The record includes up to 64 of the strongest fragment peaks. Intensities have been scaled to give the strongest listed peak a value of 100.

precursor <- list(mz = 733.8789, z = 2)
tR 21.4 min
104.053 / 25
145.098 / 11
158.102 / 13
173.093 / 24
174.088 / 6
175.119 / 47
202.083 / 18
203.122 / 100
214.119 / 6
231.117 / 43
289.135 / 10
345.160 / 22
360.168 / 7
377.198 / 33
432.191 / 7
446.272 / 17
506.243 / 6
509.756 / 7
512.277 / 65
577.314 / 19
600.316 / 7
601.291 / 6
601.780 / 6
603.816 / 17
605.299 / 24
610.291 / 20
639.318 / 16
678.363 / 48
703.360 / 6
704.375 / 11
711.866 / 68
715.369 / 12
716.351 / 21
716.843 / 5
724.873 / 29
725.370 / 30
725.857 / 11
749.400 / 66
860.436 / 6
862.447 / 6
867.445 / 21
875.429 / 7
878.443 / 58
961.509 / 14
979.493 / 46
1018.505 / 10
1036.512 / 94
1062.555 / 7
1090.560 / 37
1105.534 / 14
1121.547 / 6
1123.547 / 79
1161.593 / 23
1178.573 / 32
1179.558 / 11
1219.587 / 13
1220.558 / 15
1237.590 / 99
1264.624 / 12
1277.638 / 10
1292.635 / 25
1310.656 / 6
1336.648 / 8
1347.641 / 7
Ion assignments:
104.053  immonium M
145.098  a(2)
173.093  b(2)
175.119  y(1)
289.135  y(2)-NH3
360.168  y(3)-NH3
377.198  y(3)
506.243  y(4)
512.277  y(8)++
600.316  b(6)
639.318  y(11)-NH3++
704.375  y(6)
724.873  precursor-H2O++
725.370  precursor-NH3++
862.447  b(8)
867.445  y(7)
961.509  b(9)
1090.560  b(10)
1121.547  y(9)-NH3
1161.593  b(11)
1178.573  y(10)-NH3
1277.638  y(11)-NH3
1292.635  b(12)
Peptide matches: {"TAVGDRYVVEAMR": "99%"}
PTMs: none
Elemental formula: C62H103N19O20S
Mass error: +5.8 ppm
Intensity explained: 32%
Backbone bonds with an ion: 9 of 12
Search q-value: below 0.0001
Observed mass: 1465.743 Da
Order taken from the database: T1-A2, V3-D5
Probably co-isolated: MVNSGTEATMSALR (2+, m/z 734.35): b(2) 231.117, b(3) 345.160, b(4) 432.191, y(4) 446.272, y(5) 577.314, y(6) 678.363, y(7) 749.400, y(8) 878.443, y(9) 979.493, y(10) 1036.512, y(11) 1123.547, y(12) 1237.590

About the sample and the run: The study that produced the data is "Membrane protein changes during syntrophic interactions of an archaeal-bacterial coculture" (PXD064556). Species in the dataset: Nitratidesulfovibrio vulgaris str. Hildenborough and Methanococcus maripaludis S2. Sample details: material: whole cells; medium: CCMA medium, anaerobic, 37 °C; time: stationary phase. Digestion protease: trypsin. Instrument = Orbitrap Exploris 480; fragmentation = HCD.